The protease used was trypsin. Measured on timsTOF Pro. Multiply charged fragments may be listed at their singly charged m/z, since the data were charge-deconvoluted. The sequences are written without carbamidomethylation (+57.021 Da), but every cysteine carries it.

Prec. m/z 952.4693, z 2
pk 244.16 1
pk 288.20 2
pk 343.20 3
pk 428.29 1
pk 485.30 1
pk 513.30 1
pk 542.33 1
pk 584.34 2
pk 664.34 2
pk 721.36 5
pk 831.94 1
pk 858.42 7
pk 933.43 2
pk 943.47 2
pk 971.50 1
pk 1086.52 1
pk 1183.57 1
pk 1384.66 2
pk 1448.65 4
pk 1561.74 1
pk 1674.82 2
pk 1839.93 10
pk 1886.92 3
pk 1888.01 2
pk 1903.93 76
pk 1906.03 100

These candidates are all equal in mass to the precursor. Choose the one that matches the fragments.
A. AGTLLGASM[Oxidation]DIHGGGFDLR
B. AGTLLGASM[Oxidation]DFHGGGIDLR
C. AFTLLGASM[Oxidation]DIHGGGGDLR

A
Matches (b and y ions) = 14 for A, 10 for B and 1 for C.

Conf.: very high, 99%
Fragment ions: y2 at 288.20; b4 at 343.20; a6 at 485.30; b6 at 513.30; b7 at 584.34; y6 at 664.34; y7 at 721.36; y8 at 858.42; b10 at 933.43; precursor-H2O++ at 943.47; y9 at 971.50; y10 at 1086.52; b12 at 1183.57; y14-CH4SO at 1384.66; y14 at 1448.65; y15 at 1561.74; y16 at 1674.82; precursor at 1903.93